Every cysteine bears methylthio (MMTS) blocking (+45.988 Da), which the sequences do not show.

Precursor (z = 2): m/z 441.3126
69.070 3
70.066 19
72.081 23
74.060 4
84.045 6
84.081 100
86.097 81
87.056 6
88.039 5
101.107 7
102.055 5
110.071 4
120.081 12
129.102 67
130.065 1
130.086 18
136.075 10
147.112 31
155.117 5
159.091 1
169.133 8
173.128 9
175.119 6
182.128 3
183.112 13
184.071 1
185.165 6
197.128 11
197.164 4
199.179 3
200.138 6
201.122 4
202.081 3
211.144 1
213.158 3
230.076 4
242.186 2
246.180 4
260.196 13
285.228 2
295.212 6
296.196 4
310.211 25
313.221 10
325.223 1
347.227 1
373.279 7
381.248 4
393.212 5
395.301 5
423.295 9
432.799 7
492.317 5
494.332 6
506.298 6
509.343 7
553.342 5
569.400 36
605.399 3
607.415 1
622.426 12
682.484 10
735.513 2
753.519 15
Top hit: KAIPVLIK
Assignment confidence: almost certain
Monoisotopic mass: 880.6110 Da
Bonds covered: 6 of 7
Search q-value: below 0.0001
From protein: ADP-ribosylation factor guanine nucleotide-exchange factor SEC7 (SEC7, P11075)
Residues: 844-851
Observed mass: 880.611 Da
Order taken from the database: P4-V5
Annotated peaks:
immonium K-NH3: 84.081
immonium L/I: 86.097
y1-H2O: 129.102
y5: 569.400
y1: 147.112
IPV internal: 310.211
immonium V: 72.081
immonium P: 70.066
y1-NH3: 130.086
y7: 753.519
y2: 260.196
b2-NH3: 183.112
b6: 622.426
b4-NH3^2: 197.128
y6: 682.484
b3: 313.221
IPVL internal: 423.295
b5: 509.343
precursor-NH3^2: 432.799
y3: 373.279
a1: 101.107
b3-H2O: 295.212
VL-CO internal: 185.165
b2: 200.138
b5-NH3: 492.317
b3-NH3: 296.196
AIPV internal: 381.248
b6-NH3: 605.399
VL internal: 213.158
b2-H2O: 182.128
y2-H2O: 242.186
a3: 285.228
b7: 735.513
IP internal: 211.144

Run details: The sample was prepared from Saccharomyces cerevisiae. Conditions of this sample: material: whole cell lysate, affinity pulldown eluate; medium: YPD; time: mid-exponential phase. Digestion of the proteins employed trypsin. MS used: Q Exactive.